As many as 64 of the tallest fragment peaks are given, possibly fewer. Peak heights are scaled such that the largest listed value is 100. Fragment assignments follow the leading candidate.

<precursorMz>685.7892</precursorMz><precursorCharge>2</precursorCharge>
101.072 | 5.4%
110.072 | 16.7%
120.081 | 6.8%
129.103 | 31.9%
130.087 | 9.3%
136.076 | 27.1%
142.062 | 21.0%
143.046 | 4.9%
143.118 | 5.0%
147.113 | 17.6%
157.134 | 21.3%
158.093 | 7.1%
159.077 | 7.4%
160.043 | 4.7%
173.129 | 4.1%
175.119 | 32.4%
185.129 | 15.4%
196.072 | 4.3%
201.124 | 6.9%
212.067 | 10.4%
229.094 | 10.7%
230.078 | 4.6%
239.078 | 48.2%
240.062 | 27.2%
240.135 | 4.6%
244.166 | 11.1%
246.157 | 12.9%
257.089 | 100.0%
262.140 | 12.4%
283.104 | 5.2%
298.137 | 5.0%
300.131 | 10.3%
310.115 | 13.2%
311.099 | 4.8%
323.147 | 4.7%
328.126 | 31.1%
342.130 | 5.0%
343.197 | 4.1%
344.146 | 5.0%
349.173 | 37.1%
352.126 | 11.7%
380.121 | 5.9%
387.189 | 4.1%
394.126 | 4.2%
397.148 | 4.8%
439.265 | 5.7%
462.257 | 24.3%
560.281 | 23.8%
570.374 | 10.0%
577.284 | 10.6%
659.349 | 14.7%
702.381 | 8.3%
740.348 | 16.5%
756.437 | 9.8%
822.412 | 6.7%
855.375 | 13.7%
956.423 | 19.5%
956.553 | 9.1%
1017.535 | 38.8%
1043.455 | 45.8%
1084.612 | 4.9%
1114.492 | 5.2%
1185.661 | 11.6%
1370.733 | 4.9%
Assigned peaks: {"y1 +K": 147.113, "y2 +D": 262.140, "y3 +S": 349.173, "y4 +L": 462.257, "y5 +D": 577.284, "y6 +Y": 740.348, "y7 +D": 855.375, "y8 +T": 956.423, "y9 +S": 1043.455, "y10 +A": 1114.492, "b1 +[+27.9949]-N": 143.046, "b2 +N": 257.089, "b3 +A": 328.126, "y1-H2O": 129.103, "y1-NH3": 130.087, "b2-H2O": 239.078, "b2-NH3": 240.062, "b3-H2O": 310.115, "b3-NH3": 311.099, "b4-H2O": 397.148, "a2": 229.094, "a3": 300.131, "internal-AS": 159.077, "internal-LS-CO": 173.129, "internal-LS": 201.124, "internal-DYD": 394.126, "Y immonium": 136.076}
Peptide candidates:
1) [+27.9949]-NNASTDYDLSDK	0.70

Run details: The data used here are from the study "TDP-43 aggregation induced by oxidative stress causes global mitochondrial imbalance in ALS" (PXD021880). Species sampled: Mus musculus. Proteins were subjected to digestion with trypsin. What were the spectra measured on? Q Exactive HF. The peak lists were processed by MaxQuant, which moves fragments of known charge to their 1+ m/z.